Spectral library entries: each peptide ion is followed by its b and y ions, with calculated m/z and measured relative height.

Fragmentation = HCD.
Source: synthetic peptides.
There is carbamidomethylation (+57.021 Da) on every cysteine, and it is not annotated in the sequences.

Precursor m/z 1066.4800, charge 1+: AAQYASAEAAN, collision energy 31
[
(133.061, 17) [y1]
(143.081, 193) [b2]
(271.140, 1000) [b3]
(275.135, 40) [y3]
(404.178, 27) [y4]
(434.203, 752) [b4]
(475.215, 40) [y5]
(505.241, 628) [b5]
(562.247, 33) [y6]
(592.273, 345) [b6]
(663.310, 276) [b7]
(792.352, 490) [b8]
(863.389, 250) [b9]
(934.427, 47) [b10]
]

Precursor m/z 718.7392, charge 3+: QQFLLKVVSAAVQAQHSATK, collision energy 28
[
(147.113, 214) [y1]
(248.160, 133) [y2]
(257.124, 365) [b2]
(319.198, 63) [y3]
(371.696, 48) [y7^2]
(404.193, 134) [b3]
(406.230, 198) [y4]
(435.725, 216) [y8^2]
(485.259, 306) [y9^2]
(517.277, 61) [b4]
(520.778, 109) [y10^2]
(543.289, 285) [y5]
(557.835, 59) [b10^2]
(593.353, 180) [b11^2]
(599.812, 162) [y12^2]
(630.361, 135) [b5]
(649.347, 151) [y13^2]
(671.347, 311) [y6]
(698.881, 339) [y14^2]
(742.384, 965) [y7]
(762.928, 425) [y15^2]
(819.470, 364) [y16^2]
(870.443, 1000) [y8]
(874.994, 44) [b16^2]
(876.012, 280) [y17^2]
(949.547, 916) [y18^2]
(954.029, 52) [b18^2]
(956.593, 50) [b8]
(969.511, 419) [y9]
(1004.552, 55) [b19^2]
(1013.576, 43) [y19^2]
(1040.548, 281) [y10]
(1111.585, 142) [y11]
(1198.617, 221) [y12]
(1297.686, 141) [y13]
]

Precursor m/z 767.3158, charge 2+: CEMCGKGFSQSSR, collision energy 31
[
(175.119, 272) [y1]
(262.151, 85) [y2]
(290.081, 649) [b2]
(421.121, 363) [b3]
(557.259, 138) [y10^2]
(564.274, 92) [y5]
(622.779, 520) [y11^2]
(711.342, 135) [y6]
(768.363, 1000) [y7]
(953.480, 778) [y9]
(1113.511, 514) [y10]
(1244.551, 292) [y11]
]

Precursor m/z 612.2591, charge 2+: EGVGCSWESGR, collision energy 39
[
(175.119, 382) [y1]
(187.071, 506) [b2]
(232.140, 163) [y2]
(286.140, 22) [b3]
(319.172, 701) [y3]
(448.215, 626) [y4]
(634.294, 557) [y5]
(721.326, 771) [y6]
(881.357, 229) [y7]
(938.378, 1000) [y8]
(1037.447, 67) [y9]
(1094.468, 23) [y10]
]

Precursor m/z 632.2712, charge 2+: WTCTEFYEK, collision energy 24
[
(147.113, 110) [y1]
(276.155, 144) [y2]
(288.134, 336) [b2]
(439.219, 191) [y3]
(448.165, 32) [b3]
(488.708, 92) [y7^2]
(539.232, 56) [y8^2]
(549.213, 8) [b4]
(586.287, 196) [y4]
(678.255, 20) [b5]
(715.330, 118) [y5]
(816.377, 311) [y6]
(825.324, 11) [b6]
(976.408, 1000) [y7]
(988.387, 14) [b7]
(1077.456, 502) [y8]
(1117.430, 38) [b8]
]

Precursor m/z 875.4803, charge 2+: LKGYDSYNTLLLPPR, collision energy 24
[
(175.119, 33) [y1]
(242.186, 160) [b2]
(272.172, 43) [y2]
(299.208, 11) [b3]
(369.224, 1000) [y3]
(462.271, 53) [b4]
(482.309, 166) [y4]
(577.298, 146) [b5]
(595.393, 57) [y5]
(664.330, 19) [b6]
(708.477, 16) [y6]
(809.524, 43) [y7]
(818.938, 193) [y14^2]
(827.393, 44) [b7]
(923.567, 72) [y8]
(941.436, 18) [b8]
(1086.631, 64) [y9]
(1155.568, 59) [b10]
(1173.663, 155) [y10]
(1268.652, 112) [b11]
(1288.690, 102) [y11]
(1381.736, 438) [b12]
(1451.753, 41) [y12]
(1508.774, 201) [y13]
]

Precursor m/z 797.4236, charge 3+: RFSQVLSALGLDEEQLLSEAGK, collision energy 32
[
(147.113, 107) [y1]
(204.134, 345) [y2]
(260.137, 19) [b4^2]
(275.171, 377) [y3]
(304.177, 15) [b2]
(309.672, 42) [b5^2]
(366.214, 90) [b6^2]
(391.209, 23) [b3]
(404.214, 209) [y4]
(409.730, 148) [b7^2]
(445.248, 64) [b8^2]
(491.246, 862) [y5]
(501.790, 56) [b9^2]
(519.267, 225) [b4]
(530.301, 81) [b10^2]
(586.843, 26) [b11^2]
(604.330, 586) [y6]
(618.336, 456) [b5]
(644.356, 17) [b12^2]
(708.878, 19) [b13^2]
(717.414, 333) [y7]
(731.420, 357) [b6]
(751.391, 23) [y14^2]
(773.399, 27) [b14^2]
(818.452, 308) [b7]
(837.428, 38) [b15^2]
(845.473, 243) [y8]
(889.489, 1000) [b8]
(893.970, 48) [b16^2]
(1002.573, 465) [b9]
(1059.595, 749) [b10]
(1103.558, 168) [y10]
(1172.679, 193) [b11]
(1218.585, 416) [y11]
(1287.706, 134) [b12]
(1331.669, 90) [y12]
(1388.690, 281) [y13]
(1416.748, 60) [b13]
(1501.774, 50) [y14]
(1545.791, 71) [b14]
(1673.849, 21) [b15]
]

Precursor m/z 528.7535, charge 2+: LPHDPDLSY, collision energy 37
[
(182.081, 1000) [y1]
(211.144, 42) [b2]
(232.119, 8) [b4^2]
(269.113, 417) [y2]
(338.158, 67) [b6^2]
(348.203, 111) [b3]
(463.230, 299) [b4]
(594.277, 5) [y5]
(675.310, 290) [b6]
(788.394, 90) [b7]
(875.426, 29) [b8]
]

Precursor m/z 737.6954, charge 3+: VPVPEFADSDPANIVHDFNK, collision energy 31
[
(147.113, 73) [y1]
(197.128, 1000) [b2]
(261.156, 85) [y2]
(296.197, 303) [b3]
(330.659, 54) [y5^2]
(380.193, 59) [y6^2]
(393.250, 22) [b4]
(408.224, 153) [y3]
(436.735, 32) [y7^2]
(493.756, 73) [y8^2]
(522.292, 45) [b5]
(523.251, 171) [y4]
(529.275, 24) [y9^2]
(577.801, 458) [y10^2]
(635.315, 23) [y11^2]
(660.310, 356) [y5]
(669.361, 47) [b6]
(678.831, 34) [y12^2]
(736.344, 30) [y13^2]
(740.398, 44) [b7]
(759.378, 310) [y6]
(771.863, 49) [y14^2]
(844.918, 5) [b16^2]
(845.397, 115) [y15^2]
(855.425, 56) [b8]
(872.462, 90) [y7]
(902.431, 13) [b17^2]
(909.918, 35) [y16^2]
(942.457, 15) [b9]
(958.445, 446) [y17^2]
(975.965, 5) [b18^2]
(986.505, 126) [y8]
(1007.979, 50) [y18^2]
(1032.987, 4) [b19^2]
(1056.505, 9) [y19^2]
(1057.484, 310) [b10]
(1154.595, 211) [y10]
(1225.573, 27) [b12]
(1269.622, 23) [y11]
(1339.616, 26) [b13]
(1356.654, 35) [y12]
(1452.701, 4) [b14]
(1471.681, 19) [y13]
(1542.718, 13) [y14]
(1689.787, 5) [y15]
]

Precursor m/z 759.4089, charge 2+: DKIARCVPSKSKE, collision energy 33
[
(276.155, 497) [y2]
(363.187, 567) [y3]
(578.314, 305) [y5]
(578.319, 305) [b10^2]
(621.835, 407) [b11^2]
(675.367, 432) [y6]
(685.882, 1000) [b12^2]
(701.895, 476) [y12^2]
(843.451, 722) [b7]
(1155.630, 631) [b10]
]

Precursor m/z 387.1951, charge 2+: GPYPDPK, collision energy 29
[
(147.113, 119) [y1]
(155.081, 497) [b2]
(244.166, 1000) [y2]
(318.145, 118) [b3]
(359.193, 21) [y3]
(415.198, 6) [b4]
(456.245, 114) [y4]
(530.225, 25) [b5]
(619.309, 97) [y5]
]

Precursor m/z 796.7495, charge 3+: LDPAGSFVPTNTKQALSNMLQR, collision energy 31
[
(175.119, 153) [y1]
(229.118, 122) [b2]
(303.178, 29) [y2]
(326.171, 43) [b3]
(397.208, 27) [b4]
(416.262, 43) [y3]
(431.234, 18) [y7^2]
(454.230, 33) [b5]
(541.262, 93) [b6]
(547.302, 37) [y4]
(594.830, 28) [y10^2]
(645.353, 30) [y11^2]
(661.345, 78) [y5]
(688.330, 18) [b7]
(702.375, 66) [y12^2]
(748.377, 259) [y6]
(752.899, 46) [y13^2]
(787.398, 41) [b8]
(801.425, 1000) [y14^2]
(850.959, 193) [y15^2]
(861.461, 219) [y7]
(924.493, 68) [y16^2]
(932.498, 326) [y8]
(968.009, 109) [y17^2]
(996.520, 361) [y18^2]
(1032.039, 171) [y19^2]
(1043.536, 56) [b20^2]
(1060.557, 347) [y9]
(1080.565, 85) [y20^2]
(1188.652, 105) [y10]
(1289.699, 50) [y11]
(1403.742, 45) [y12]
(1504.790, 29) [y13]
(1601.843, 234) [y14]
]